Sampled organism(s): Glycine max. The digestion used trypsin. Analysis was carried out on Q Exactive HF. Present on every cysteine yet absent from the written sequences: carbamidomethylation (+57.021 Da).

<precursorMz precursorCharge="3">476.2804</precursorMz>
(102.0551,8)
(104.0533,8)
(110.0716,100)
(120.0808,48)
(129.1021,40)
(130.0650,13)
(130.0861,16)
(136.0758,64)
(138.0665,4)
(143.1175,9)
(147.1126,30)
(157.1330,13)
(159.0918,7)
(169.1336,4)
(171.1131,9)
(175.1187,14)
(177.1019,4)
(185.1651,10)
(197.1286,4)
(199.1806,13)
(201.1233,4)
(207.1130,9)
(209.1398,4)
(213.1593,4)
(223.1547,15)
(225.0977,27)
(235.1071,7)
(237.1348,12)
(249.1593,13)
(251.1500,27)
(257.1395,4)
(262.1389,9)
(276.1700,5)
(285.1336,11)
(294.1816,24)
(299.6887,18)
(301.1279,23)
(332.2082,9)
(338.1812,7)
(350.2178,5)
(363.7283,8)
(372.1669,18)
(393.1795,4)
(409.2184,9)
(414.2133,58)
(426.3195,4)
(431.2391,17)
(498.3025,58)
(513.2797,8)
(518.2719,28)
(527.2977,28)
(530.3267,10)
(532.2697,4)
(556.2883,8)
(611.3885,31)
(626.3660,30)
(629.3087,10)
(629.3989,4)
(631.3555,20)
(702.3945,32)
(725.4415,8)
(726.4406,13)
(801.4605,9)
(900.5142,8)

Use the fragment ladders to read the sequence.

Taking the precursor at m/z 476.2804 with its charge of 3+, we get a neutral mass of 1425.819 Da.

Starting from water plus a proton (19.018), the y series reads from the C-terminus:
y1 147.1126: +128.0948 = K
y2 294.1816: +147.0690 = F
y3 431.2391: +137.0575 = H
y4 518.2719: +87.0328 = S
y5 631.3555: +113.0836 = L/I
y6 702.3945: +71.0390 = A
y7 801.4605: +99.0660 = V
Between the last y ion and the whole peptide (MH+): 625.37 = unidentified residues

Take a proton (1.007) as the start and read the b series from the N-terminus:
b ion 414.2133: +413.2060 = unidentified residues
b ion 527.2977: +113.0844 = L/I
b ion 626.3660: +99.0683 = V

What the steps support is [gap 413.2060]LVVALSHFK; they leave the rest open. L = Leu or Ile.

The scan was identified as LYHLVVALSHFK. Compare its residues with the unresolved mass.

413.2060 = LYH (calculated 413.206)
Calculated mass 1425.813 Da; observed 1425.819 Da.

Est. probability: 0.99
Peak assignments: 110.0716 (immonium H), 120.0808 (immonium F), 129.1021 (y(1)-H2O), 130.0861 (y(1)-NH3), 136.0758 (immonium Y), 143.1175 (VA-CO internal), 147.1126 (y(1)), 171.1131 (VA internal), 185.1651 (LV-CO internal), 201.1233 (LS internal), 213.1593 (LV internal), 223.1547 (HL-CO internal), 225.0977 (SH internal), 249.1593 (a(2)), 251.1500 (HL internal), 257.1395 (HF-CO internal), 276.1700 (y(2)-H2O), 285.1336 (HF internal), 294.1816 (y(2)), 301.1279 (YH internal), 338.1812 (LSH internal), 350.2178 (HLV internal), 372.1669 (SHF internal), 409.2184 (ALSH internal), 414.2133 (b(3)), 431.2391 (y(3)), 498.3025 (y(9)-H2O++), 513.2797 (YHLV internal), 518.2719 (y(4)), 527.2977 (b(4)), 626.3660 (b(5)), 631.3555 (y(5)), 702.3945 (y(6)), 801.4605 (y(7))